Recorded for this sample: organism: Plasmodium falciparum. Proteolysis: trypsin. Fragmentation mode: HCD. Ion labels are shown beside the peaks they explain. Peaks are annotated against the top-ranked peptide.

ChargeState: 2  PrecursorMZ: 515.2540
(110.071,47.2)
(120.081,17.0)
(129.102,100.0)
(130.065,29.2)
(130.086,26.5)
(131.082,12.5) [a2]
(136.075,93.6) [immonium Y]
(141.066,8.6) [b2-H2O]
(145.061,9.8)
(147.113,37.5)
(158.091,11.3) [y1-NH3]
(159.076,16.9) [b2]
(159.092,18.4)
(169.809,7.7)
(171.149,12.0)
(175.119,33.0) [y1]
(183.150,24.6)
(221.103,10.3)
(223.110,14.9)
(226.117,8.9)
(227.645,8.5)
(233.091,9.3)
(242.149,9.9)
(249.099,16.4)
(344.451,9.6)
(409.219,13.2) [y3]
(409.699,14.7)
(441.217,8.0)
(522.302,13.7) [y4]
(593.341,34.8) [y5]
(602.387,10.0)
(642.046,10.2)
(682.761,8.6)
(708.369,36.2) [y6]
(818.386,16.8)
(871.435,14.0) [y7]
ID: ASYDAIAYR (confident)
Mods: none
Chemical formula: C46H68N12O15
Monoisotopic mass: 1028.4927 Da
Intensity explained: 37%
Bonds covered: 6 of 8
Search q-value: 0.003
Specificity: one end was not made by the enzyme